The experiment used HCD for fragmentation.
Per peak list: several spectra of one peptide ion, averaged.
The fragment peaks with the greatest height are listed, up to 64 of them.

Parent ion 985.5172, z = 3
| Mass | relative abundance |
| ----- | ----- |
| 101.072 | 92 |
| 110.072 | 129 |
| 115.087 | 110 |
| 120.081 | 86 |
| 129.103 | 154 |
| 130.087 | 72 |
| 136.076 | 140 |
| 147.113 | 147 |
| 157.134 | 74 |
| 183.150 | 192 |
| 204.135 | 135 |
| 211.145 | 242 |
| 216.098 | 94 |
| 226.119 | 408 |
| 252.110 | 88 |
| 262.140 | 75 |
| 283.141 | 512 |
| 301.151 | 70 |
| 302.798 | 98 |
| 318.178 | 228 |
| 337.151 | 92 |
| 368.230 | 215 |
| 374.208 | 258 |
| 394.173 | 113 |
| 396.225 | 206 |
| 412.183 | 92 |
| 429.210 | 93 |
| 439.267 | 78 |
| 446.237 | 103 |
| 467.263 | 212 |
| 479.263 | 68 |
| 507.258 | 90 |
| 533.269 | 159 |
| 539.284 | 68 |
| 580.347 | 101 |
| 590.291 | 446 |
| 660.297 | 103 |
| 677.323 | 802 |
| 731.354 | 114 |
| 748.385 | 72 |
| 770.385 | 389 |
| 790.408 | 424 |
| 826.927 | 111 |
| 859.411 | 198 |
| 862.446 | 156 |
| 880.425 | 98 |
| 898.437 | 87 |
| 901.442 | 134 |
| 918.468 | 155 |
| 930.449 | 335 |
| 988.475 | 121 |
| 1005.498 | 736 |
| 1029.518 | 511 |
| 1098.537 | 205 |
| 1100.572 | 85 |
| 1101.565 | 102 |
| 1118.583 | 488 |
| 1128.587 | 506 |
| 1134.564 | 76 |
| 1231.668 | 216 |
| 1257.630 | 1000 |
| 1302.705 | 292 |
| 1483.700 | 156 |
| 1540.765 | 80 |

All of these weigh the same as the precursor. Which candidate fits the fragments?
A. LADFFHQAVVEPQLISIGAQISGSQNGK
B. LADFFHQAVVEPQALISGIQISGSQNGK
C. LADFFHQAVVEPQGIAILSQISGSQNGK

The answer is C.

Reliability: 99%
Peaks accounted for: 147.113 is y1, 204.135 is y2, 318.178 is y3, 446.237 is y4, 533.269 is y5, 590.291 is y6, 677.323 is y7, 790.408 is y8, 918.468 is y9, 1005.498 is y10, 1118.583 is y11, 1231.668 is y12, 1302.705 is y13, 731.354 is b6, 859.411 is b7, 930.449 is b8, 1029.518 is b9, 1128.587 is b10, 1257.630 is b11, 770.385 is b14(2+), 826.927 is b15(2+), 862.446 is b16(2+), 129.103 is y1-H2O, 130.087 is y1-NH3, 301.151 is y3-NH3, 660.297 is y7-NH3, 901.442 is y9-NH3, 988.475 is y10-NH3, 1100.572 is y11-H2O, 1101.565 is y11-NH3, 429.210 is b4-H2O, 157.134 is a2, 216.098 is int(SQ), 226.119 is int(PQ), 283.141 is int(PQG), 396.225 is int(PQGI), 412.183 is int(EPQG), 467.263 is int(PQGIA), 580.347 is int(PQGIAI), 101.072 is immonium Q, 110.072 is immonium H, 120.081 is immonium F